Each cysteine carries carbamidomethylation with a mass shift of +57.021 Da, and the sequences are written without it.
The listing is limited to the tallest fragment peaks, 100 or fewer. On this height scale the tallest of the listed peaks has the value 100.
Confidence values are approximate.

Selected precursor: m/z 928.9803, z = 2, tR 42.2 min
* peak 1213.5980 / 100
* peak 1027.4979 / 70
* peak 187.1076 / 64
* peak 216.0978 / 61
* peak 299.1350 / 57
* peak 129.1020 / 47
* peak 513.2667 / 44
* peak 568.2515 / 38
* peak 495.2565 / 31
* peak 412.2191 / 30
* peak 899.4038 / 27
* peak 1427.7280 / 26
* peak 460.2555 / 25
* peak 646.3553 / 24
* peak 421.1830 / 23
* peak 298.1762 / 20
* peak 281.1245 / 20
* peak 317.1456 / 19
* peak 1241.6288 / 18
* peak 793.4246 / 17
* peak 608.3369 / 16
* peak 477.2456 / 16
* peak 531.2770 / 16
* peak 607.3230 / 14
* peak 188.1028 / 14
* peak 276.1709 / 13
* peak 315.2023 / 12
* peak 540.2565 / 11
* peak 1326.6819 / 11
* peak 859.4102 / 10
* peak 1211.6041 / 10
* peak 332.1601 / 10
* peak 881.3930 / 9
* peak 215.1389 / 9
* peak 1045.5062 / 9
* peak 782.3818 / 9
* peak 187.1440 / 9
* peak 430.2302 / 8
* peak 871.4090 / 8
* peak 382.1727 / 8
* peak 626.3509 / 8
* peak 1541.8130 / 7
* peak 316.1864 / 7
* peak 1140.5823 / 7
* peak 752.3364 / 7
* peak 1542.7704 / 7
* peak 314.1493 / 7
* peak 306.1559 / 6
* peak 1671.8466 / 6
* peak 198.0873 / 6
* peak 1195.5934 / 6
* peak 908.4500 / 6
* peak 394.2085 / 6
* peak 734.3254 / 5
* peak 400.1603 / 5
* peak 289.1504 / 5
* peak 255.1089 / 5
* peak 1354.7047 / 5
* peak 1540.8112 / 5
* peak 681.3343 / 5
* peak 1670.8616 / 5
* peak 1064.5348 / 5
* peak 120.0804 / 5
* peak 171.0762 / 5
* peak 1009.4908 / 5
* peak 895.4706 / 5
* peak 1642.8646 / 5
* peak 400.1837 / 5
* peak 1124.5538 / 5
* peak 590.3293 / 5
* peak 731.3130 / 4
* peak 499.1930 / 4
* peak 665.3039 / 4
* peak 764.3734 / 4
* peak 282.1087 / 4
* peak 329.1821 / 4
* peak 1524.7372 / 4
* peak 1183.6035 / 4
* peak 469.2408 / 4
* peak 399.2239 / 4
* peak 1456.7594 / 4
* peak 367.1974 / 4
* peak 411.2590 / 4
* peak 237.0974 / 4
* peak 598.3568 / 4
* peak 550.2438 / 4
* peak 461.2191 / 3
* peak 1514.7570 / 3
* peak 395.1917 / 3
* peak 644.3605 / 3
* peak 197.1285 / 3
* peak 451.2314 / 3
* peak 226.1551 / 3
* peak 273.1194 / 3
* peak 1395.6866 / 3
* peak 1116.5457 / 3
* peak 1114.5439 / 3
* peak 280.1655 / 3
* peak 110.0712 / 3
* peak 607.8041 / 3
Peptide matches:
1) NTTITIPAHDFPSFKPA [high, 99%]
Formula: C86H129N21O25
Precursor mass error: -0.4 ppm
Bond coverage: 13 of 16
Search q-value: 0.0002
Peptide ends: one end was not made by the enzyme
Order taken from the database: N1-T2, P12-S13, P16-A17
Annotated peaks:
* 110.0712 = imm(H)
* 120.0804 = imm(F)
* 187.1076 = y(2)
* 187.1440 = internal TI-CO
* 188.1028 = a(2)
* 197.1285 = internal TI-H2O
* 198.0873 = b(2)-H2O
* 215.1389 = internal TI
* 216.0978 = b(2)
* 226.1551 = internal KP
* 276.1709 = internal FK
* 289.1504 = a(3)
* 298.1762 = y(3)-NH3
* 299.1350 = b(3)-H2O
* 306.1559 = internal PAH
* 314.1493 = internal FPS-H2O
* 315.2023 = y(3)
* 316.1864 = internal TTI
* 317.1456 = b(3)
* 332.1601 = internal FPS
* 400.1603 = internal HDF
* 412.2191 = b(4)-H2O
* 421.1830 = internal PAHD
* 430.2302 = b(4)
* 460.2555 = internal PSFK
* 513.2667 = b(5)-H2O
* 531.2770 = b(5)
* 568.2515 = internal PAHDF
* 626.3509 = b(6)-H2O
* 644.3605 = b(6)
* 646.3553 = y(6)
* 665.3039 = internal PAHDFP
* 793.4246 = y(7)
* 908.4500 = y(8)
* 1027.4979 = y(9)-H2O
* 1045.5062 = y(9)
* 1064.5348 = b(10)
* 1116.5457 = y(10)
* 1183.6035 = a(11)
* 1195.5934 = y(11)-H2O
* 1211.6041 = b(11)
* 1213.5980 = y(11)
* 1326.6819 = y(12)
* 1395.6866 = b(13)
* 1427.7280 = y(13)
* 1514.7570 = a(14)
* 1524.7372 = b(14)-H2O
* 1540.8112 = y(14)
* 1541.8130 = y(14) iso1
* 1542.7704 = b(14)
* 1642.8646 = a(15)
* 1670.8616 = b(15)

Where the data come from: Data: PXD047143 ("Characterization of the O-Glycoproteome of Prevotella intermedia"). The biological material was derived from Prevotella intermedia ATCC 25611 = DSM 20706. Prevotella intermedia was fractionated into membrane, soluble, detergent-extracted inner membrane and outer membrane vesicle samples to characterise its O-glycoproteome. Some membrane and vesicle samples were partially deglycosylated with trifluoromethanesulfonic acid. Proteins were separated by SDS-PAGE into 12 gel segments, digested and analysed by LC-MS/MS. Sample conditions: strain: ATCC 25611. Digest: trypsin. The instrument was Orbitrap Fusion Lumos.